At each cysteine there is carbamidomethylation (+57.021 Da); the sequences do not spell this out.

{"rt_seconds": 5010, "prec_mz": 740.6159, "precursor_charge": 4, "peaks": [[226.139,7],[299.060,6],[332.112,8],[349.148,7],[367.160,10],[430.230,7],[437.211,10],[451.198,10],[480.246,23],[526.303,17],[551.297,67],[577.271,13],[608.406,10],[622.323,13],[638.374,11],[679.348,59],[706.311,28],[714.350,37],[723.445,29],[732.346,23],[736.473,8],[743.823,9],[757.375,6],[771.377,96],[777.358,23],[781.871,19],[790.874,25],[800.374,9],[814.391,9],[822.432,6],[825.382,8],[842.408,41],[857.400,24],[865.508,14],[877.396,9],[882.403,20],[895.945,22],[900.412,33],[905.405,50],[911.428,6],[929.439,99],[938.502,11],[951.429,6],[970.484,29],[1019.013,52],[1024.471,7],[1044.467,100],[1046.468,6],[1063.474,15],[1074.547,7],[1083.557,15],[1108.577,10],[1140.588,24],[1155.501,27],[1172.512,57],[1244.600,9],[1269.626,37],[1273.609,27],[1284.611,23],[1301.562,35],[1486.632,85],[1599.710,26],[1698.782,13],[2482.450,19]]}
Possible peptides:
* QGYFVEAQPKIVLGQEQDSYGGKFDR (confidence 99%)
PTMs: none; Explained intensity: 53%; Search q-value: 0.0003; Source protein: Serum amyloid P-component (APCS, P02743); Taxon: Homo sapiens; Measured neutral mass: 2958.434 Da
Matched peaks: y9 at 1044.467 | y8 at 929.439 | y13 at 1486.632 | y6 at 679.348 | y10 at 1172.512 | y18^2+ at 1019.013 | b8-18 at 905.405 | y7 at 842.408 | y11 at 1301.562 | y17^2+ at 970.484 | b6-18 at 706.311 | y10-17 at 1155.501 | y14 at 1599.710 | b7-18 at 777.358 | y5 at 622.323 | b5-18 at 577.271 | y15 at 1698.782 | internal-PKIVLG at 608.406 | y3 at 437.211 | b11-17 at 1244.600 | y13^2+ at 743.823 | y14^2+ at 800.374 | y7-17 at 825.382 | y19-17^2+ at 1074.547 | b3 at 349.148 | y8-18 at 911.428

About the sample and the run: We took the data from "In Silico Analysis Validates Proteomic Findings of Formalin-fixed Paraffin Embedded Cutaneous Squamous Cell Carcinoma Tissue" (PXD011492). Species of origin: Homo sapiens. Sample conditions: material: skin tissue, formalin-fixed paraffin-embedded, laser-capture microdissected; clinical group: cutaneous squamous cell carcinoma tumor. Enzyme: trypsin. Instrument = LTQ Orbitrap.